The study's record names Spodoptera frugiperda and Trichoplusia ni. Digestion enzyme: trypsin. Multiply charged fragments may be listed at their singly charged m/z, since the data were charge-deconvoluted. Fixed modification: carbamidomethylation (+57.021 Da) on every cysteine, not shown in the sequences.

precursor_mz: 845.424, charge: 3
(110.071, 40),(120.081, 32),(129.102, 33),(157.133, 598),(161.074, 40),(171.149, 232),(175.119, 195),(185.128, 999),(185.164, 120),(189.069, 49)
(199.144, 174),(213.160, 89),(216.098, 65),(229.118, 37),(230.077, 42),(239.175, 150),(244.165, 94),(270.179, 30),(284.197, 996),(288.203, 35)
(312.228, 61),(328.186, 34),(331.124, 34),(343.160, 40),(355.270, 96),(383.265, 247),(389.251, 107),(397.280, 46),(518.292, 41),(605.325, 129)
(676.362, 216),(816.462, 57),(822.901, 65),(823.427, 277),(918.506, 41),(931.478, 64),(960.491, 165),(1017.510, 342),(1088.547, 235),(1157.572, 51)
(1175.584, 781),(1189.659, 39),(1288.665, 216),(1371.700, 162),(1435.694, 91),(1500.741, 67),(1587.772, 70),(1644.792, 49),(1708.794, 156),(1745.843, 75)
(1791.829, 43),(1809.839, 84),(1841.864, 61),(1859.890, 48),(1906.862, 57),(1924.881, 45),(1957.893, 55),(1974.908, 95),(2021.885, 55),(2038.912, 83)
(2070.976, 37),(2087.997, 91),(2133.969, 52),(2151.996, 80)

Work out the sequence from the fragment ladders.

Given a precursor m/z of 845.424 and a charge of 3+, the neutral mass equals 2533.250 Da.

From the C-terminus, the y series, with water plus one proton (19.018) as its origin:
y1 175.119: +156.101 = R
y2 288.203: +113.084 = L/I
y3 389.251: +101.048 = T
y4 518.292: +129.041 = E
y5 605.325: +87.033 = S
y6 676.362: +71.037 = A
y7 823.427: +147.065 = F
y8 960.491: +137.064 = H
y9 1017.510: +57.019 = G
y10 1088.547: +71.037 = A
y11 1175.584: +87.037 = S
y12 1288.665: +113.081 = L/I
y13 1435.694: +147.029 = M(+15.99)
y? 1708.794: +273.100 = a gap, perhaps C(+57.02) + L/I, or S + W
y? 1809.839: +101.045 = T
y? 2038.912: +229.073 = a gap, perhaps D + N
y? 2151.996: +113.084 = L/I
Intact peptide (MH+) less the final y ion: 382.26 = a stretch of undetermined residues

b-ion ladder, read starting at the N-terminus, from a single proton (1.007):
b2 185.128: +184.121 = a gap, perhaps A + L/I
b3 284.197: +99.069 = V
b4 383.265: +99.068 = V

Sequence with mass gaps: <184.121>VVL<229.073>T<273.100>M[Oxidation]LSAGHFASETLR. Read L as L or I.

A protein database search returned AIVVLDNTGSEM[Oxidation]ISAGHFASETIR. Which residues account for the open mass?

Gap 184.121 -> AI (184.121)
Gap 229.073 -> DN (229.070)
Gap 273.100 -> GSE (273.096)
Peptide mass: 2533.248 Da (calculated).

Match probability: 0.99
Explained peaks:
110.07	imm(H)
120.08	imm(F)
157.13	a(2)
171.15	int. VV-CO
175.12	y(1)
185.13	b(2)
185.16	int. IV-CO
199.14	int. VV
213.16	int. IV
216.10	int. NT
229.12	int. LD
230.08	int. DN
284.20	b(3)
288.20	y(2)
312.23	int. IVV
328.19	int. VLD
331.12	int. DNT
343.16	int. LDN
355.27	a(4)
383.27	b(4)
389.25	y(3)
518.29	y(4)
605.33	y(5)
676.36	y(6)
823.43	y(7)
960.49	y(8)
1017.51	y(9)
1088.55	y(10)
1157.57	y(11)-H2O
1175.58	y(11)
1288.67	y(12)
1371.70	y(13)-CH4SO
1435.69	y(13)
1500.74	y(14)-CH4SO
1587.77	y(15)-CH4SO
1644.79	y(16)-CH4SO
1708.79	y(16)
1745.84	y(17)-CH4SO
1791.83	y(17)-H2O
1809.84	y(17)
1841.86	b(18)-NH3
1859.89	y(18)-CH4SO
1906.86	y(18)-NH3
1974.91	y(19)-CH4SO
2021.89	y(19)-NH3
2038.91	y(19)
2088.00	y(20)-CH4SO
2133.97	y(20)-H2O
2152.00	y(20)